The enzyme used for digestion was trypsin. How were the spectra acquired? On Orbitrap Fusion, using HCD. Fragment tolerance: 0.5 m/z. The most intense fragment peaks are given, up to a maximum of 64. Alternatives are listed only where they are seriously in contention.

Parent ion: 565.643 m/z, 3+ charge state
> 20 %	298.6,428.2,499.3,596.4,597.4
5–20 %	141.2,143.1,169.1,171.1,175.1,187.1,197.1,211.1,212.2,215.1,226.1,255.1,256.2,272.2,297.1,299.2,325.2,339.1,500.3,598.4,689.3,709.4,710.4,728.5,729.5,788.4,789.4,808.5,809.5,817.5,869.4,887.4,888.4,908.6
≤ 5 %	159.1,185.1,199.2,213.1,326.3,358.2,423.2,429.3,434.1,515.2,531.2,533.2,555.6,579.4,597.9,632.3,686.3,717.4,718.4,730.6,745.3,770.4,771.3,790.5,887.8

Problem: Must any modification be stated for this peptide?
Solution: Yes, the peptide bears carbamidomethylation on C6.

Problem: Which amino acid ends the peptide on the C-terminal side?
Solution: It is arginine (R).

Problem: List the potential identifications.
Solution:
#1 AALTGC(+57.02)DVVVIPAGVPR (very high, 99%)

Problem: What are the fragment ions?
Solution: b2+ 143.1 | y1+ 175.1 | y2-NH3+ 255.1 | y2+ 272.2 | y4+ 428.2 | y4+ M+1 429.3 | y5+ 499.3 | y5+ M+1 500.3 | y6+ 596.4 | b7+ 689.3 | y7+ 709.4 | b8-H2O+ 770.4 | b8+ 788.4 | y8+ 808.5 | b9+ 887.4

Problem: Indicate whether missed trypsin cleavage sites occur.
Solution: There are none.

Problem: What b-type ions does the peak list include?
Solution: b2, b7, b8 and b9.